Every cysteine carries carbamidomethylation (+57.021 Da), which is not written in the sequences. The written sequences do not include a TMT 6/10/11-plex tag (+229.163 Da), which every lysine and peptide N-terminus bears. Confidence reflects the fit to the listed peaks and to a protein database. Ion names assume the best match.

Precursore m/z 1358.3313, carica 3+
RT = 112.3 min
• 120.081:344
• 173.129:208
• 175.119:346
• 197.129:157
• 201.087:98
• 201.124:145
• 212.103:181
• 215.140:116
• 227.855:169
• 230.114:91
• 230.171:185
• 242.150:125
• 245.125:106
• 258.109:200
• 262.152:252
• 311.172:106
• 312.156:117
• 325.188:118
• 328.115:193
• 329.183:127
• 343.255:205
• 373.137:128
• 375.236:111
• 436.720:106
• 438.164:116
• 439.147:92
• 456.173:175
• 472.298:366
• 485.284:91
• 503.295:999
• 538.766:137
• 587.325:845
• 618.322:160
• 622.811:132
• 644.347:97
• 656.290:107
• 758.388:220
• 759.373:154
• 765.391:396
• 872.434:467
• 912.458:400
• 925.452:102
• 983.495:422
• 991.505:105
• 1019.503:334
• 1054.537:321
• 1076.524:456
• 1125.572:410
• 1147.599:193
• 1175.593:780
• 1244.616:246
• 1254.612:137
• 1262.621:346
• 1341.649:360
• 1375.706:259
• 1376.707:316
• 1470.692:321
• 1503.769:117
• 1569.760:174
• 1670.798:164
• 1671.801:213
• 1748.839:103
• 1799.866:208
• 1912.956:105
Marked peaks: 175.119 [y1] | 262.152 [y2] | 375.236 [y3] | 503.295 [y4] | 618.322 [y5] | 765.391 [y6] | 912.458 [y7] | 983.495 [y8] | 1054.537 [y9] | 1125.572 [y10] | 1254.612 [y11] | 1341.649 [y12] | 1470.692 [y13] | 1569.760 [y14] | 1670.798 [y15] | 343.255 [b1] | 472.298 [b2] | 587.325 [b3] | 644.347 [b4] | 758.388 [b5] | 872.434 [b6] | 1019.503 [b7] | 1076.524 [b8] | 1175.593 [b9] | 1262.621 [b10] | 1375.706 [b11] | 1503.769 [b12] | 245.125 [y2-NH3] | 485.284 [y4-H2O] | 1244.616 [b10-H2O] | 991.505 [a7] | 1147.599 [a9] | 173.129 [internal-SI-CO] | 197.129 [internal-TL-H2O] | 201.087 [internal-AE] | 201.124 [internal-SI] | 212.103 [internal-QT-H2O] | 215.140 [internal-TL] | 230.114 [internal-QT] | 242.150 [internal-IQ] | 258.109 [internal-QE] | 311.172 [internal-SIQ-H2O] | 329.183 [internal-SIQ] | 373.137 [internal-QED] | 120.081 [F immonium] | 230.171 [tag ion] | 1376.707 [b11 M+1] | 1671.801 [y15 M+1]
Match: IEDGNNFGVSIQEDTLAEIQTVESEAAAFFDQISR
Posterior probability: 0.99
PTMs: only the fixed ones
Error: -0.8 ppm
Matched intensity: 86%
Cleavages seen: 27 of 34
Order not shown by the fragments: E13-Q20

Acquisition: The sample analysed here came from Drosophila melanogaster. Recorded for this sample: extract: iPOND streptavidin pull-down of EdU-labelled nascent chromatin; multiplexed conditions: EdU pulse and thymidine chase replicates. Enzyme: trypsin. Fragmented by HCD.